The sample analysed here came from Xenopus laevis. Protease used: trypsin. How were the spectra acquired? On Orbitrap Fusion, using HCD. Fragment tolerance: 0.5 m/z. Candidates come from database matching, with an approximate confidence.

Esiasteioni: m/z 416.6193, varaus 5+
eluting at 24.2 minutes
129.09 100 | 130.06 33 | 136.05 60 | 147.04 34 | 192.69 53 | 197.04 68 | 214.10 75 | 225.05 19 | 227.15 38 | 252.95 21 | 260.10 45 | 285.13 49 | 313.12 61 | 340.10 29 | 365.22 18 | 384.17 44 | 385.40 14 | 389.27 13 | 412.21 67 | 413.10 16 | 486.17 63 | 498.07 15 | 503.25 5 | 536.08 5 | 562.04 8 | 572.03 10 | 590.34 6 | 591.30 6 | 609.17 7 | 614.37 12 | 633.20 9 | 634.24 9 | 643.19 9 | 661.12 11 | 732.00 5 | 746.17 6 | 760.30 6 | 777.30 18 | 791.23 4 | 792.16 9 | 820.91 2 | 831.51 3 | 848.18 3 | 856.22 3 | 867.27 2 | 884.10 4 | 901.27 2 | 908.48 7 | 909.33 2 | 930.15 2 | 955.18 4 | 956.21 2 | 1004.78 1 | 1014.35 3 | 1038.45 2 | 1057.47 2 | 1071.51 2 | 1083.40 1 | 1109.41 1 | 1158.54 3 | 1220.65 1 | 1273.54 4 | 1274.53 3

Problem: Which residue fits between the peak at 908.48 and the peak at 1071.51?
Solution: Gap of 163.03 observed, consistent with residue mass 163.06 for tyrosine (Y).

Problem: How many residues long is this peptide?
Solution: 18 amino acid residues.

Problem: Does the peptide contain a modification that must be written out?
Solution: No.

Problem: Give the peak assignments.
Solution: {"y1": 147.04, "y2": 260.10, "y4": 486.17, "y5": 614.37, "y6": 777.30, "y7": 908.48, "y8": 1071.51, "y9": 1158.54, "y10": 1273.54, "y15++": 884.10, "b2": 214.10, "b3": 313.12, "b4": 412.21, "y1-H2O": 129.09, "y6-NH3": 760.30, "b2-NH3": 197.04, "a3": 285.13, "a4": 384.17, "y3 or y6++": 389.27, "b12-H2O++ or b12-NH3++": 643.19, "immonium Y": 136.05, "b4 isotope": 413.10, "y7 isotope": 909.33, "y10 isotope": 1274.53}

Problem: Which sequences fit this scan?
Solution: GRVVVASHDSYMYKPELK 99%

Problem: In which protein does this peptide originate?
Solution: TRPM8 channel-associated factor homolog (LOC108711268, A0A1L8GZZ1), residues 261 to 278.